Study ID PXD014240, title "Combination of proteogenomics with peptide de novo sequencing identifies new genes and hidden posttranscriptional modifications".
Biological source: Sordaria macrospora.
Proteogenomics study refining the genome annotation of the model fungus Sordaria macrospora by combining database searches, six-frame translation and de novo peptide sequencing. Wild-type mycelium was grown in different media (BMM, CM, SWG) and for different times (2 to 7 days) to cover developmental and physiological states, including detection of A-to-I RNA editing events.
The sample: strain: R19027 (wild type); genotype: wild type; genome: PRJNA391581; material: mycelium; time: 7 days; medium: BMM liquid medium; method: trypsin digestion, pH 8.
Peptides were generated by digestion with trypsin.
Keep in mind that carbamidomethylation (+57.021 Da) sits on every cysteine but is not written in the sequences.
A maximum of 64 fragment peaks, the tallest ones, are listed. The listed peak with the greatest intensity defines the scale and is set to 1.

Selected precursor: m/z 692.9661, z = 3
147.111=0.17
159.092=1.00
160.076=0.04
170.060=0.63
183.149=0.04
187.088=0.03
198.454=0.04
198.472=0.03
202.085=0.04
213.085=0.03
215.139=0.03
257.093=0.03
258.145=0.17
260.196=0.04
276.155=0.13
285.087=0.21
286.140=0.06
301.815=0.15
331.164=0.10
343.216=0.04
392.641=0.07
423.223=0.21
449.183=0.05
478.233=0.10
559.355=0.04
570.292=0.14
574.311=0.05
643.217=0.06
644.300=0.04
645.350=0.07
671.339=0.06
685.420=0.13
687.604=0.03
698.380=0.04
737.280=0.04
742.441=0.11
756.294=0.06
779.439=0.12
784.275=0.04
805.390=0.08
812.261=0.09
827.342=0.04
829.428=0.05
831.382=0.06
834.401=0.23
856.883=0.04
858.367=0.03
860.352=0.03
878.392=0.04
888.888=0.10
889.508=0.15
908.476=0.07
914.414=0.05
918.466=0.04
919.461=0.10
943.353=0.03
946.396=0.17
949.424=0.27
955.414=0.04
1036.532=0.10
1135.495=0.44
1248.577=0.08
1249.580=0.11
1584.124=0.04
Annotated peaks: y1 147.11 | imm. W 159.09 | y2-H2O 258.15 | y2 276.16 | y3 423.22 | y4 570.29 | y5 671.34 | b6-NH3 812.26 | y6 834.40 | y7 949.42 | y8 1135.50 | y9 1248.58 | y9 13C 1249.58
Best match: WDDM(+15.99)QHLWDYTFFEK
Confidence: firm, 99%
Modifications: oxidation on M4; Monoisotopic mass: 2075.8724 Da; Precursor error: +2.0 ppm; Bond coverage: 9 of 14; Source protein: Actin-related protein 2 (SMACR_06923, A0A8S8ZVW7); Location: 86-100; Organism: Sordaria macrospora; Residues the ladder does not order: W1-H6